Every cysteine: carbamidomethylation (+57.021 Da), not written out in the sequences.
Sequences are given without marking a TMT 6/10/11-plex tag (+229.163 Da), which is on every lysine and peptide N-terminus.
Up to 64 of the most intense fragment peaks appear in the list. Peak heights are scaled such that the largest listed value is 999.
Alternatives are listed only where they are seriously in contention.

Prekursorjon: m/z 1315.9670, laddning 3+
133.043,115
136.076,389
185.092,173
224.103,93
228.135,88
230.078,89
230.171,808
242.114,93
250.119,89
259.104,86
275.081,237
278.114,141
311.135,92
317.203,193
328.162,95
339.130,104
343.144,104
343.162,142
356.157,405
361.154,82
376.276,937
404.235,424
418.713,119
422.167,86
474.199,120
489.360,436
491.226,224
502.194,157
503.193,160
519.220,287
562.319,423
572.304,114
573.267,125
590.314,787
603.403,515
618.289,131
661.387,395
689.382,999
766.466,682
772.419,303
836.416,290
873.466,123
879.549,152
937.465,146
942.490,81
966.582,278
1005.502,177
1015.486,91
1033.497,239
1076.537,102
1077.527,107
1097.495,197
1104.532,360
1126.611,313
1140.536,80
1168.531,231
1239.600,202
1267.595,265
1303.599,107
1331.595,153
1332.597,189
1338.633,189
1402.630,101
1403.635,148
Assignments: 376.28 (y1 +K), 489.36 (y2 +L), 603.40 (y3 +N), 766.47 (y4 +Y), 879.55 (y5 +I), 966.58 (y6 +S), 1126.61 (y7 +C), 317.20 (b1 +S), 404.24 (b2 +S), 590.31 (b3 +W), 689.38 (b4 +V), 836.42 (b5 +M[Oxidation]), 937.47 (b6 +T), 1097.50 (b7 +C), 1168.53 (b8 +A), 1331.60 (b9 +Y), 1402.63 (b10 +A), 572.30 (b3-H2O), 772.42 (b5-CH4SO), 873.47 (b6-CH4SO), 1033.50 (b7-CH4SO), 1104.53 (b8-CH4SO), 1267.60 (b9-CH4SO), 1338.63 (b10-CH4SO), 562.32 (a3), 661.39 (a4), 1140.54 (a8), 1303.60 (a9), 185.09 (int PS), 224.10 (int PSG-H2O), 228.14 (int NI), 230.08 (int DN), 242.11 (int PSG), 250.12 (int NY-CO), 259.10 (int SGN), 275.08 (int CGG), 278.11 (int NY), 343.14 (int ICS-H2O), 343.16 (int LDN), 356.16 (int PSGN), 361.15 (int ICS), 422.17 (int SGNY), 503.19 (int DNIC), 519.22 (int PSGNY), 618.29 (int PSGNYV), 133.04 (C(cam) immonium), 136.08 (Y immonium), 230.17 (tag ion), 1332.60 (b9+i), 1403.64 (b10+i)
Best hit: SSWVM[Oxidation]TCAYAPSGNYVACGGLDNICSIYNLK (0.99)
Modified residues: oxidation on M5 | Precursor error: +4.6 ppm | Bond coverage: 17 of 30 | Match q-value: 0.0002 | Precursor neutral mass: 3944.879 Da

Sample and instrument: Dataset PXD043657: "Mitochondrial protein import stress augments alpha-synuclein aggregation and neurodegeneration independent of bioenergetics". The sample under study is from Mus musculus. The enzyme used for digestion was trypsin. Spectrometer: Orbitrap Fusion Lumos.